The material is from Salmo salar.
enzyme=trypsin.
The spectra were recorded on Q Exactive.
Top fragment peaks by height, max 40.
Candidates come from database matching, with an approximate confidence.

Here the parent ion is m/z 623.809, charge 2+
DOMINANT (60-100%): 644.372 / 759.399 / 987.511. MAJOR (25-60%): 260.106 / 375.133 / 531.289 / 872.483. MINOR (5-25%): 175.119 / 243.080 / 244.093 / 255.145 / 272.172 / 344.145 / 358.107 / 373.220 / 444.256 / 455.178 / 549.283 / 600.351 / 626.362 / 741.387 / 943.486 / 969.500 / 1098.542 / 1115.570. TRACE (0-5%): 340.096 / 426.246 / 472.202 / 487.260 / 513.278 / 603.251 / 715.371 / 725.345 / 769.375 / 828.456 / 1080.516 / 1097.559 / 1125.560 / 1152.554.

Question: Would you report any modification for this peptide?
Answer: The answer is no.

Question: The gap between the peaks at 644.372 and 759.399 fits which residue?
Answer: Gap: 115.027 | Match: aspartate (D) | Residue mass: 115.027

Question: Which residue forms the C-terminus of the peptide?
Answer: R (arginine).

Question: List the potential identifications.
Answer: MQDIDLSATPR [secure]

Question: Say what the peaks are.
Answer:
987.51 y9
759.40 y7
644.37 y6
375.13 b3
531.29 y5
872.48 y8
260.11 b2
244.09 int. QD
243.08 b2-17
255.15 y2-17
272.17 y2
1098.54 y10-17
444.26 y4
358.11 b3-17
175.12 y1
373.22 y3
549.28 y10-18^2
969.50 y9-18
1115.57 y10
741.39 y7-18
344.15 int. DID
626.36 y6-18
426.25 y4-18
1097.56 y10-18
472.20 int. QDID
513.28 y5-18

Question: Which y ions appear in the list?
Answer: y1, y2, y3, y4, y5, y6, y7, y8, y9 and y10.

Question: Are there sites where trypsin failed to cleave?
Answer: No missed sites.